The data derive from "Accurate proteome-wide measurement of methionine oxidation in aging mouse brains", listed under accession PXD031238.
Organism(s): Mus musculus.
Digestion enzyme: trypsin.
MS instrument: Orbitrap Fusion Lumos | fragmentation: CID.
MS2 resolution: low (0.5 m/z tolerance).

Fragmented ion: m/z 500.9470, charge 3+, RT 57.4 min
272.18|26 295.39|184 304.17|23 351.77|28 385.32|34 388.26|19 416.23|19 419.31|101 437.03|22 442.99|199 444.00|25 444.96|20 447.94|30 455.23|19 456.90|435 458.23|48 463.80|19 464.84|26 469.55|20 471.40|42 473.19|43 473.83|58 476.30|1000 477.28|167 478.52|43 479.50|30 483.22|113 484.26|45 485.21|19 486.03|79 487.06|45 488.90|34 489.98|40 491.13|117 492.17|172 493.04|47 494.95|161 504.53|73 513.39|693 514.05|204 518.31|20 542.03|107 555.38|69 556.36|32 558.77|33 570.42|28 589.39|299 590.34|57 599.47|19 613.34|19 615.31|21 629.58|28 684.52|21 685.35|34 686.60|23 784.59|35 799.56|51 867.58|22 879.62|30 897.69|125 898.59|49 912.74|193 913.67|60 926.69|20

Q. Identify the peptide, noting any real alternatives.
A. KTLLVEDILGDER
Match confidence: near certain

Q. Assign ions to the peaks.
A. {"y5^2+": 295.39, "y2": 304.17, "y6^2+": 351.77, "y3": 419.31, "b8^2+": 456.90, "y8^2+": 473.83, "y4": 476.30, "y4 13C": 477.28, "p-H2O^3+": 494.95, "b9^2+": 513.39, "b10^2+": 542.03, "b5": 555.38, "b5 13C": 556.36, "y5": 589.39, "y5 13C": 590.34, "b6": 684.52, "b7": 799.56, "b8": 912.74, "b8 13C": 913.67}

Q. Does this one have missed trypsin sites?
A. The number of missed sites is 1: after K1.

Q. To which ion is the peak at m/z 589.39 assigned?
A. For m/z 589.39, the assignment is y5: the last 5 residues (LGDER), charge 1+.